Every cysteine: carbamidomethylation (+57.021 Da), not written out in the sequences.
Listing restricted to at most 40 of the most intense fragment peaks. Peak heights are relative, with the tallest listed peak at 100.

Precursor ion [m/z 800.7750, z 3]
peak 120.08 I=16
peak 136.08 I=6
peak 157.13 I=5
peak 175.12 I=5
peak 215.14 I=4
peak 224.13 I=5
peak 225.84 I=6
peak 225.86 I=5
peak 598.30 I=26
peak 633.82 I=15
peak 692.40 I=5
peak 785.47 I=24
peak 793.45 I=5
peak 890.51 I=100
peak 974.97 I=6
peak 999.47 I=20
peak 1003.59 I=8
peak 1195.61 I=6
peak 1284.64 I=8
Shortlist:
#1 TSSSDHLSLALTAIIPTAIGIYR, 90%
Modified residues: none | Chemical formula: C107H178N28O34 | Intensity explained: 74% | Bond coverage: 7 of 22 | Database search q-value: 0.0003 | Protein's organism: Solanum lycopersicum | Observed mass: 2399.303 Da | Stretches of unproven order: T1-A10, L11-A13, A18-Y22
Peaks accounted for:
peak 120.08 I=16 (?)
peak 136.08 I=6 (Imm-Y)
peak 157.13 I=5 (?)
peak 175.12 I=5 (y1)
peak 215.14 I=4 (internal-LT)
peak 224.13 I=5 (?)
peak 225.84 I=6 (?)
peak 225.86 I=5 (?)
peak 598.30 I=26 (b12-H2O²⁺)
peak 633.82 I=15 (b13-H2O²⁺)
peak 692.40 I=5 (y6)
peak 785.47 I=24 (?)
peak 793.45 I=5 (y7)
peak 890.51 I=100 (y8)
peak 974.97 I=6 (?)
peak 999.47 I=20 (b10)
peak 1003.59 I=8 (y9)
peak 1195.61 I=6 (?)
peak 1284.64 I=8 (b13)

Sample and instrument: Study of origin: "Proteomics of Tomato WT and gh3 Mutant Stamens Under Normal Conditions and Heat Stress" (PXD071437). Organism of origin: Solanum lycopersicum. The peptides come from proteins digested with trypsin. Spectrometer: Q Exactive.